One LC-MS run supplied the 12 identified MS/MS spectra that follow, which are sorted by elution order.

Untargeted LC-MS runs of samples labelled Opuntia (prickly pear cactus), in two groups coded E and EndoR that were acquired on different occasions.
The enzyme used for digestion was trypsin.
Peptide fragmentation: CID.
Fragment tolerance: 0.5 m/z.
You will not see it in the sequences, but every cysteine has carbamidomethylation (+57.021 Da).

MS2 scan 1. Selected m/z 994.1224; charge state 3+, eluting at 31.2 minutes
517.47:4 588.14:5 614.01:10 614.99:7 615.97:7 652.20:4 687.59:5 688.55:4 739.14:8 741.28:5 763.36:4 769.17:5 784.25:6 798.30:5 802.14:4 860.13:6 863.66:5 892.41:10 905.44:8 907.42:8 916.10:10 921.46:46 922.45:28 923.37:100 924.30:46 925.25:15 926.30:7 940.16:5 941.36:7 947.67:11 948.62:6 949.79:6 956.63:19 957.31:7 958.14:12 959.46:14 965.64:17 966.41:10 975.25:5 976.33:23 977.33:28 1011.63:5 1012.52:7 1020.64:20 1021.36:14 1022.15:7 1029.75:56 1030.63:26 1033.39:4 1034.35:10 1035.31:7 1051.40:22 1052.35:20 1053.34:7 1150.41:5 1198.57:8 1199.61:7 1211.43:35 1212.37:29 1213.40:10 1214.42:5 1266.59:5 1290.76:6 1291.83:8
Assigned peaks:
m/z 652.20: y6
m/z 923.37: y9
m/z 1051.40: y10
m/z 1150.41: y11
m/z 1290.76: y24++
m/z 1198.57: b11
m/z 916.10: b17++
m/z 965.64: b18++
m/z 1029.75: b19++
m/z 905.44: y9-H2O
m/z 1033.39: y10-H2O
m/z 1034.35: y10-NH3
m/z 956.63: b18-H2O++
m/z 1020.64: b19-H2O++
m/z 907.42: b17-NH3++ or b17-H2O++
m/z 924.30: y9 isotope
m/z 1035.31: y10-NH3 isotope
m/z 1199.61: b11 isotope
Best candidate: SVDVSQEDKPISEQSNSVQPSSSDSSEK (0.90)

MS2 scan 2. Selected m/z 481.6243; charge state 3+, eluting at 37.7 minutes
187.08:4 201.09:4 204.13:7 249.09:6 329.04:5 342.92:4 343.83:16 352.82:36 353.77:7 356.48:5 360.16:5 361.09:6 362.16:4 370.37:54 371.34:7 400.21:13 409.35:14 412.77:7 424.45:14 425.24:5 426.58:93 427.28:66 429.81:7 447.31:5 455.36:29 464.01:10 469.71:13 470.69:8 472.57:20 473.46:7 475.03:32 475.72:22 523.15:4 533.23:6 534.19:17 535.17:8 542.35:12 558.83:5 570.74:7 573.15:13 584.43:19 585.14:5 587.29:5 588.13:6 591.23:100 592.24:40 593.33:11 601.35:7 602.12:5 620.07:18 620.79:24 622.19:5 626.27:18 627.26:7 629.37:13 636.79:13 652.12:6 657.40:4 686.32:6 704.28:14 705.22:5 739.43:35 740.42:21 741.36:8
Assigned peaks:
m/z 204.13: y2
m/z 360.16: y4
m/z 534.19: y6
m/z 591.23: y7
m/z 704.28: y8
m/z 352.82: y8++
m/z 409.35: y9++
m/z 201.09: b2
m/z 626.27: b6
m/z 739.43: b7
m/z 370.37: b7++
m/z 426.58: b8++
m/z 455.36: b9++
m/z 542.35: b11++
m/z 570.74: b12++
m/z 620.79: b13++
m/z 187.08: y2-NH3
m/z 400.21: y9-H2O++
m/z 475.72: precursor-H2O+++
m/z 535.17: y6 isotope
m/z 592.24: y7 isotope
m/z 627.26: b6 isotope
m/z 705.22: y8 isotope
m/z 740.42: b7 isotope
Best candidate: SIKPTVLIGSSGVGK (0.99)

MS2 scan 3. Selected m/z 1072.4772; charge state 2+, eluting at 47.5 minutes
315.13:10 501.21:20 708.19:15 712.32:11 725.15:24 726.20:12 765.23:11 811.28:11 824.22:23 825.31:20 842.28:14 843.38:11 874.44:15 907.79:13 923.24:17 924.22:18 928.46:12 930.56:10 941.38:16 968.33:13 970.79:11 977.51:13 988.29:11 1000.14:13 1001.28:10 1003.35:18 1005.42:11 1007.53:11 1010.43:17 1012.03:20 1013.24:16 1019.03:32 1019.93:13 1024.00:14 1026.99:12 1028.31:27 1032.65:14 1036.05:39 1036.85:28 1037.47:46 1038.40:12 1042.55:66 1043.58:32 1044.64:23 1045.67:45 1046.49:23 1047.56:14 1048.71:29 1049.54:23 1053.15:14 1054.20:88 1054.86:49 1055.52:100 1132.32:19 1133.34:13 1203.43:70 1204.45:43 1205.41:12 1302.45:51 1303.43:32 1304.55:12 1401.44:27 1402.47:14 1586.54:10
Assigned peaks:
m/z 315.13: y3
m/z 501.21: y4
m/z 1003.35: y8
m/z 1132.32: y9
m/z 1203.43: y10
m/z 1302.45: y11
m/z 1401.44: y12
m/z 765.23: y14++
m/z 1586.54: y15
m/z 842.28: b9
m/z 941.38: b10
m/z 725.15: b8-H2O
m/z 824.22: b9-H2O
m/z 923.24: b10-H2O
m/z 924.22: b10-NH3
m/z 1133.34: y9 isotope
m/z 1204.45: y10 isotope
m/z 1303.43: y11 isotope
m/z 1402.47: y12 isotope
Best candidate: EGQENGGAVVAEEEEDWPAK (0.99)

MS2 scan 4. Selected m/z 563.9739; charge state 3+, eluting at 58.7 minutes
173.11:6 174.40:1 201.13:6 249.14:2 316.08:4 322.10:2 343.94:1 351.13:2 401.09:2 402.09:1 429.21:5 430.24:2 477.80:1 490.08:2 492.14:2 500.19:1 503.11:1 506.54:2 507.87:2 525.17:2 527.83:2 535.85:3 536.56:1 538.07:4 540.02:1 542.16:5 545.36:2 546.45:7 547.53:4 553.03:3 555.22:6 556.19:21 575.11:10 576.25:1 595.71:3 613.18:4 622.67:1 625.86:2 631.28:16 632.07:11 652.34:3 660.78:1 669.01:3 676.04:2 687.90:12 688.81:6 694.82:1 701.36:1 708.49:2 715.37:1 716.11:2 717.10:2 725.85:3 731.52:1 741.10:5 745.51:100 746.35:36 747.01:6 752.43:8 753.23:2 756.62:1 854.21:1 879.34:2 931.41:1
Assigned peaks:
m/z 546.45: y10++
m/z 575.11: y11++
m/z 631.28: y12++
m/z 687.90: y13++
m/z 745.51: y14++
m/z 201.13: b2
m/z 316.08: b3
m/z 429.21: b4
m/z 542.16: b5
m/z 708.49: b14++
m/z 173.11: a2
Best candidate: SLDIIGFGTGPDLEKK (0.90)

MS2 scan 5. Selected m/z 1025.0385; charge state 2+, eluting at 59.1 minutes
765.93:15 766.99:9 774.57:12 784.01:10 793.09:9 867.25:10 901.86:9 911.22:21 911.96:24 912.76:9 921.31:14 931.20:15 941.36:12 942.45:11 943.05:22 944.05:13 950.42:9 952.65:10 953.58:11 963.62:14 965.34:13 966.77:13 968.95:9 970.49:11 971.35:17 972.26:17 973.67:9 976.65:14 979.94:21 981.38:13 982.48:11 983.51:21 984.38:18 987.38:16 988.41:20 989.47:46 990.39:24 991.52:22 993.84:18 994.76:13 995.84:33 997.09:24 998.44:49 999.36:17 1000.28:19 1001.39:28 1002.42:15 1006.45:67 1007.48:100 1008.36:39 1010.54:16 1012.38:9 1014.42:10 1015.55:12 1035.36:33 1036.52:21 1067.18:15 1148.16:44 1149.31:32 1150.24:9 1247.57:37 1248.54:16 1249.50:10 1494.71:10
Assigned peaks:
m/z 1035.36: y9
m/z 1247.57: y11
m/z 1494.71: y13
m/z 911.96: y17++
m/z 1014.42: b10
m/z 1036.52: y9 isotope
m/z 1248.54: y11 isotope
Best candidate: IIGSLASCPDPDVVHEVLK (0.90)

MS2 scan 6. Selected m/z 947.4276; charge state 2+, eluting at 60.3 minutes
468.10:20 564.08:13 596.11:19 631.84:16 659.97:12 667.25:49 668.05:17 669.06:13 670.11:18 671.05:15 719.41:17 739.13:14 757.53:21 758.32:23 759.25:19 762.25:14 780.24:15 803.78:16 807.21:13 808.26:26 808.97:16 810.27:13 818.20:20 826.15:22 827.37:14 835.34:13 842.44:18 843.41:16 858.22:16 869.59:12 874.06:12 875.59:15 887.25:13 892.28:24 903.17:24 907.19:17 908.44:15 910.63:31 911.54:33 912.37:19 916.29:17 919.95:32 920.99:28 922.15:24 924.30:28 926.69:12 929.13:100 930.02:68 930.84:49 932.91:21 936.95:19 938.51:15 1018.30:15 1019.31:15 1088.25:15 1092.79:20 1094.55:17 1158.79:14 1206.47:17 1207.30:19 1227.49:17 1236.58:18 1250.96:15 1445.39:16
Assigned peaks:
m/z 468.10: y4
m/z 596.11: y5
m/z 667.25: y6
m/z 780.24: y7
m/z 1445.39: y13
m/z 808.26: y15++
m/z 564.08: b5
m/z 807.21: b8
m/z 1227.49: b11
m/z 762.25: y7-H2O
m/z 938.51: precursor-H2O++
m/z 668.05: y6 isotope
Best candidate: MFVADGGECFIAQSYAK (0.99)

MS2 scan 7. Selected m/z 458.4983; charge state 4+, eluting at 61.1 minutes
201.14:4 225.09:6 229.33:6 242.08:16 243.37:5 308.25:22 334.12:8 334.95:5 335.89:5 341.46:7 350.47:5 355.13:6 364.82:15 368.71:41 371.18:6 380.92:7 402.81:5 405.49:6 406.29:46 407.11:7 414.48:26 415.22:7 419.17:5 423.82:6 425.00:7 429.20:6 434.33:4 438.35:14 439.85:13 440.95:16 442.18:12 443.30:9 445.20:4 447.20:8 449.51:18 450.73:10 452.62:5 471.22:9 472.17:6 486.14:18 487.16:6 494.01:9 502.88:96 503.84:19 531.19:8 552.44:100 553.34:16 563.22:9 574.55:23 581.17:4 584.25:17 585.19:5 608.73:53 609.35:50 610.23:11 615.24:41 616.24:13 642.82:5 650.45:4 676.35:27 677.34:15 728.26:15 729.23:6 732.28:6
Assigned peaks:
m/z 438.35: y8++
m/z 502.88: y9++
m/z 552.44: y10++
m/z 368.71: y10+++
m/z 608.73: y11++
m/z 406.29: y11+++
m/z 449.51: y12+++
m/z 486.14: b4
m/z 615.24: b5
m/z 308.25: b5++
m/z 728.26: b6
m/z 364.82: b6++
m/z 414.48: b7++
m/z 415.22: y4-H2O
m/z 531.19: y5-NH3
m/z 487.16: b4 isotope
m/z 616.24: b5 isotope
m/z 729.23: b6 isotope
Best candidate: KEDLELVEDVLDSAKK (0.99)

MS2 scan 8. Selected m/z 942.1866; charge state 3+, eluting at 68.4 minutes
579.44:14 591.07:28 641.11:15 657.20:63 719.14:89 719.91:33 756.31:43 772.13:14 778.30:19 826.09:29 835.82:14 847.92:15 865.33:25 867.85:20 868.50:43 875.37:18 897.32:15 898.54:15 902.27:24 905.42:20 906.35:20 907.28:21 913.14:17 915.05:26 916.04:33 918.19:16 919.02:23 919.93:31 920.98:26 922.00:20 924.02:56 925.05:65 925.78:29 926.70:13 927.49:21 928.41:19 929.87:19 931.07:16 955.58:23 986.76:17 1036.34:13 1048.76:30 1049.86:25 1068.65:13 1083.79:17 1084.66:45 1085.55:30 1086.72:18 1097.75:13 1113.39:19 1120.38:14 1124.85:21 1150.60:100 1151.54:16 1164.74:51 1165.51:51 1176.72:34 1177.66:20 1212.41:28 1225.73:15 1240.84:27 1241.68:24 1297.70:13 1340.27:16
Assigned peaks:
m/z 826.09: y15++
m/z 919.93: y17++
m/z 955.58: y18++
m/z 1048.76: y20++
m/z 1176.72: y23++
m/z 1240.84: y24++
m/z 579.44: y5-H2O
Best candidate: CALQNAASVAGMVLTTQAIVVEKPKPK (0.90)

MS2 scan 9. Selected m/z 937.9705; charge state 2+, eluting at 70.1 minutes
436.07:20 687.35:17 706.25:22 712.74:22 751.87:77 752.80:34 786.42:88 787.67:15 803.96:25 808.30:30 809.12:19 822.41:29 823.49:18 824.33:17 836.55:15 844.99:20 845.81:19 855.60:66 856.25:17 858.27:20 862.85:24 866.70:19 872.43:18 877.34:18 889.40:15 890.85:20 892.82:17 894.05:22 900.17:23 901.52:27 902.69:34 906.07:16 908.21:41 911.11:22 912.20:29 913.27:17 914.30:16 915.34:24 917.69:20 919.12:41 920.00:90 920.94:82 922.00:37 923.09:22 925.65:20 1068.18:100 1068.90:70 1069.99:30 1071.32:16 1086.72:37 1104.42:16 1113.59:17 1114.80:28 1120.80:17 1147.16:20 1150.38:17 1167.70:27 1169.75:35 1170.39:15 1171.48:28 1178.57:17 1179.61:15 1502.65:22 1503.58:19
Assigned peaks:
m/z 436.07: y3
m/z 858.27: y7
m/z 915.34: y8
m/z 1502.65: y13
m/z 751.87: y13++
m/z 844.99: y15++
m/z 1503.58: y13 isotope
Best candidate: GESVPLDFDGPILVCTR (0.90)

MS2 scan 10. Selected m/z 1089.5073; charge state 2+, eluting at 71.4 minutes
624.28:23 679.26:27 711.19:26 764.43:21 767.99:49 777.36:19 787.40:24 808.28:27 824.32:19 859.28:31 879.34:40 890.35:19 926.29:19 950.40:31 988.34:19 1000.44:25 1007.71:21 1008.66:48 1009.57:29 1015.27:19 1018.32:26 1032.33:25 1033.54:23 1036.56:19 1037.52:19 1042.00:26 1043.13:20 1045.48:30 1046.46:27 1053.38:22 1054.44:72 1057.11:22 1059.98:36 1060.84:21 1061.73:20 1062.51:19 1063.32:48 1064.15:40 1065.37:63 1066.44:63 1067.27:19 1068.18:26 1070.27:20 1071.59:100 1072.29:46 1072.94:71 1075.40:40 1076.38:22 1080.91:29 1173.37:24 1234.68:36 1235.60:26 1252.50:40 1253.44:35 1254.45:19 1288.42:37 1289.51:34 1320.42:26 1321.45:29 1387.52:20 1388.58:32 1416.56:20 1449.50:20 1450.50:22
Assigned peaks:
m/z 624.28: y5
m/z 787.40: y6
m/z 1288.42: y11
m/z 1387.52: y12
m/z 879.34: y15++
m/z 890.35: b7
m/z 1320.42: b11
m/z 988.34: b8-NH3
m/z 1173.37: y10 or b10-H2O
m/z 1289.51: y11 isotope
Best candidate: CFLELQVDGEEAYTTFQK (0.90)

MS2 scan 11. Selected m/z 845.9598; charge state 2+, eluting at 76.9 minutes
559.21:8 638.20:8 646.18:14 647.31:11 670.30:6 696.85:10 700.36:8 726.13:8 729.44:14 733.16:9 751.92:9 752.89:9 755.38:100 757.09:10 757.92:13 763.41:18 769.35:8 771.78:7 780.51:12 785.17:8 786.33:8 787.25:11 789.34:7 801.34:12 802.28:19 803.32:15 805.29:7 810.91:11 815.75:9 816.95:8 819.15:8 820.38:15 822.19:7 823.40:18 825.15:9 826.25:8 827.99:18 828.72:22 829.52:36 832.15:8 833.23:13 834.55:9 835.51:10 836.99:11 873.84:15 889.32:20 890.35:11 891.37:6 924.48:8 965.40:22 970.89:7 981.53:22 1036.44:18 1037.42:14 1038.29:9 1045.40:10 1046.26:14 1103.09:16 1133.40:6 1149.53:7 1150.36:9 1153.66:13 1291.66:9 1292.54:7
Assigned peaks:
m/z 559.21: y5
m/z 1036.44: y10
m/z 1149.53: y11
m/z 1291.66: y13
m/z 1045.40: b11
m/z 638.20: b7-NH3
m/z 646.18: y6 or y13++
m/z 802.28: b8 or y8
m/z 889.32: y9 or b9
m/z 836.99: precursor-H2O++
m/z 1037.42: y10 isotope
m/z 1292.54: y13 isotope
Best candidate: NEGVAAIFSGVSATVLR (0.90)

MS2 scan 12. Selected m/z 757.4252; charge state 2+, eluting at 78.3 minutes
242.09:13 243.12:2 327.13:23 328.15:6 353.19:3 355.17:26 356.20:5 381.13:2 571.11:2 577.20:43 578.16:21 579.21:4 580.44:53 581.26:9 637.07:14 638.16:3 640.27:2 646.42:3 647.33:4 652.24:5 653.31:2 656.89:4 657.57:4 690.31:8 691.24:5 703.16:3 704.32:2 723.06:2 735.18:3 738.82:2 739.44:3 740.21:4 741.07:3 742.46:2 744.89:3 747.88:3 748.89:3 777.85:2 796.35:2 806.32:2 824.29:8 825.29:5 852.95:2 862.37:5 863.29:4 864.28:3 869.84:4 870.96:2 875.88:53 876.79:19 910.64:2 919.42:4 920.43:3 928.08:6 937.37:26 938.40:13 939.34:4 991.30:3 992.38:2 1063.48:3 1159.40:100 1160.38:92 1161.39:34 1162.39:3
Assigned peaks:
m/z 577.20: y4
m/z 690.31: y5
m/z 862.37: y7
m/z 1159.40: y10
m/z 580.44: y10++
m/z 637.07: y11++
m/z 242.09: b3
m/z 355.17: b4
m/z 652.24: b7
m/z 824.29: b9
m/z 937.37: b10
m/z 806.32: b9-H2O
m/z 919.42: b10-H2O
m/z 327.13: a4
m/z 796.35: a9
m/z 356.20: b4 isotope
m/z 578.16: y4 isotope
m/z 653.31: b7 isotope
m/z 691.24: y5 isotope
m/z 825.29: b9 isotope
m/z 938.40: b10 isotope
m/z 1160.38: y10 isotope
Best candidate: AGLIPAETALPWFK (0.90)